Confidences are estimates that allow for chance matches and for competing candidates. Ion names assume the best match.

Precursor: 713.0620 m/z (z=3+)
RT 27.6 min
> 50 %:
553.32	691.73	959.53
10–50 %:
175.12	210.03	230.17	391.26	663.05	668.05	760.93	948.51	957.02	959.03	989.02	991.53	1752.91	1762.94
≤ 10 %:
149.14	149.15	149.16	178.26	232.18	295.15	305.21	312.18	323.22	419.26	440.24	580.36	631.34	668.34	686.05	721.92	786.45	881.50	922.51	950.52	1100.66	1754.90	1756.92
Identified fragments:
y1	175.12
y2	312.18
y3	440.24
y4	553.32
y5	668.34
y6	1100.66
y9++	721.92
y10++	786.45
b1	419.26
y2-NH3	295.15
b3-CH4SO	631.34
a1	391.26
precursor-CH4SO+++	691.73
whole tag	305.21
Suggested sequence: (+304.21)-NM(+15.99)EQTIK(+304.21)DLQHR
Confidence: 99%
Alternative assignments: none
Monoisotopic mass: 2136.1607 Da | Share of listed intensity explained: 45% | Bonds covered: 9 of 11 | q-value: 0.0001 | Measured neutral mass: 2136.164 Da

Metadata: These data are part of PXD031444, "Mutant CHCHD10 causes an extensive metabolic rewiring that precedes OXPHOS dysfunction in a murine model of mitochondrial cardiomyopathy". Origin (species): Mus musculus. Recorded for this sample: material: heart. Cleaved with trypsin. Measured on Orbitrap Fusion Lumos (HCD).